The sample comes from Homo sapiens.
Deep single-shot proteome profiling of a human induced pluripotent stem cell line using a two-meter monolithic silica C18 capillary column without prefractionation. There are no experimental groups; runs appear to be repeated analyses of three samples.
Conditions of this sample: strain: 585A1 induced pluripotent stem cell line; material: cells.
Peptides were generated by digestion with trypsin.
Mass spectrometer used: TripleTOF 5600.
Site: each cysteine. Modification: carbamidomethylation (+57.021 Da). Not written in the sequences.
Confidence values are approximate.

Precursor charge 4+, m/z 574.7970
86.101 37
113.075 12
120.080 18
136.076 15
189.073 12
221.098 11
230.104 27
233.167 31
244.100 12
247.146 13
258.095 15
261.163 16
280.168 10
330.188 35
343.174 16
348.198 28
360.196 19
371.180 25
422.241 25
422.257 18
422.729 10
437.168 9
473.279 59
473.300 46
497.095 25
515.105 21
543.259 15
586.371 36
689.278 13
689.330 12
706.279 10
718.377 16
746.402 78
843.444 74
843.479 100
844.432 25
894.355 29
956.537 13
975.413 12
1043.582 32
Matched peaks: imm F 120.080; imm Y 136.076; y(3)-NH3 343.174; y(3) 360.196; y(4) 473.279; y(5) 586.371; y(6) 746.402; y(7) 843.444; b(8) 894.355; y(8) 956.537; b(9)-H2O 975.413; y(9) 1043.582
Ranked matches:
1. GMYGIENEVFLSLPCILNAR	90%
Mods: only the fixed ones; Theoretical neutral mass: 2295.1392 Da; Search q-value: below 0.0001; From protein: L-lactate dehydrogenase B chain (LDHB, P07195); Residues: 280-299; Observed mass: 2295.159 Da